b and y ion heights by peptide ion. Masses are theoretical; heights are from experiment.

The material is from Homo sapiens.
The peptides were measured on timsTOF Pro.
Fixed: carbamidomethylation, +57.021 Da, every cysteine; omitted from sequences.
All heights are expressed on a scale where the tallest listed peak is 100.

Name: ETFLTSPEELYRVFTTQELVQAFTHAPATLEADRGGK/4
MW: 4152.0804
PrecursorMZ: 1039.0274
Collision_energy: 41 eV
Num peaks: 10
378.166 53 b3+
417.257 36 y4+
491.250 90 b4+
592.298 35 b5+
732.363 55 y7+
785.902 44 y15++
845.448 41 y8+
885.450 100 y17++
1114.585 74 y11+
1221.125 58 y23++

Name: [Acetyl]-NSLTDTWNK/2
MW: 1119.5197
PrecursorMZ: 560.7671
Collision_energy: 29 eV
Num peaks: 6
548.283 75 y4+
573.251 57 b5+
663.310 67 y5+
674.299 51 b6+
764.357 100 y6+
877.441 98 y7+

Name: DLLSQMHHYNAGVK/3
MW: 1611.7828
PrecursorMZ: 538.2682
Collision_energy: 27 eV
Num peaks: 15
229.118 45 b2+
246.181 97 y2+
303.203 90 y3+
342.202 83 b3+
374.240 64 y4+
463.236 90 y8++
488.283 44 y5+
528.756 33 y9++
592.785 83 y10++
636.301 77 y11++
651.346 100 y6+
692.843 64 y12++
788.405 40 y7+
925.464 33 y8+
1056.504 52 y9+

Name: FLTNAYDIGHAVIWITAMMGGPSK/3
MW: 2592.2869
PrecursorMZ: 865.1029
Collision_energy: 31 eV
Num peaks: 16
388.219 33 y4+
445.241 52 y5+
547.287 100 b5+
576.281 66 y6+
589.788 88 y11++
651.828 37 b12++
707.321 58 y7+
708.370 80 b13++
778.359 26 y8+
801.409 56 b14++
879.406 5 y9+
1059.529 71 y20++
1075.034 5 b19++
1103.545 38 b20++
1178.570 51 y11+
1224.098 39 b23++

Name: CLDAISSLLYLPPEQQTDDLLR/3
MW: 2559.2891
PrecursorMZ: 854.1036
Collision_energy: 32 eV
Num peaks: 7
656.331 66 y11++
747.334 52 b7+
860.418 100 b8+
973.502 49 b9+
1136.566 89 b10+
1214.601 31 y10+
1311.654 96 y11+

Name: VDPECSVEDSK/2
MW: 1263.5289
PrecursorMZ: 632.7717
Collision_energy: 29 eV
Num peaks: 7
349.172 100 y3+
478.214 39 y4+
664.315 61 y6+
824.345 71 y7+
953.388 69 y8+
1050.441 86 y9+
1165.468 32 y10+